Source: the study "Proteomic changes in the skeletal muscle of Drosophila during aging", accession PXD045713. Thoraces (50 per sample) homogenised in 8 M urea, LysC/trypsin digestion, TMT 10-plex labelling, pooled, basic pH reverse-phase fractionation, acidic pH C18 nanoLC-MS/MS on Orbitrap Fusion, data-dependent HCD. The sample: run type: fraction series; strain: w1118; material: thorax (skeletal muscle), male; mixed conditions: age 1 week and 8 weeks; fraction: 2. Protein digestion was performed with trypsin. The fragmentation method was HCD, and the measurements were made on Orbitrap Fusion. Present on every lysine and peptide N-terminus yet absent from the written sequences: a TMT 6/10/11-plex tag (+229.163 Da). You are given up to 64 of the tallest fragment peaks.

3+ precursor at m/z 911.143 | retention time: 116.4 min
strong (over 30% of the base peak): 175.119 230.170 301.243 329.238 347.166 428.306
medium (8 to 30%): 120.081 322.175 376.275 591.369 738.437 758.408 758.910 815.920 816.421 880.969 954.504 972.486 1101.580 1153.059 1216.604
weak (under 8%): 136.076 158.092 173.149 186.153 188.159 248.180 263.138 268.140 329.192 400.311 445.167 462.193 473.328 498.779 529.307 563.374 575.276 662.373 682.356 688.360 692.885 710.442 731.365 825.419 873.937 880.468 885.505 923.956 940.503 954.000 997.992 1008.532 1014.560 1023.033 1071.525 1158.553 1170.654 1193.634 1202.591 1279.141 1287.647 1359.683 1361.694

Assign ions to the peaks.
175.119 y1, 347.166 y3, 462.193 y4, 575.276 y5, 688.360 y6, 825.419 y7, 972.486 y8, 1158.553 y10, 758.408 y11^2, 815.920 y12^2, 923.956 y14^2, 329.238 b1, 428.306 b2, 591.369 b3, 738.437 b4, 885.505 b5, 1101.580 b7, 1216.604 b8, 880.468 b11^2, 954.000 b12^2, 1279.141 b18^2, 158.092 y1-NH3, 445.167 y4-NH3, 301.243 a1, 400.311 a2, 563.374 a3, 710.442 a4, 263.138 VY internal, 120.081 imm. F, 136.076 imm. Y, 230.170 cleaved tag, 758.910 y11^2+i, 816.421 y12^2+i, 880.969 b11^2+i, 954.504 b12^2+i

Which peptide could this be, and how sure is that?
VVYFFTDDKGEFHLLDGDR
Conf.: very high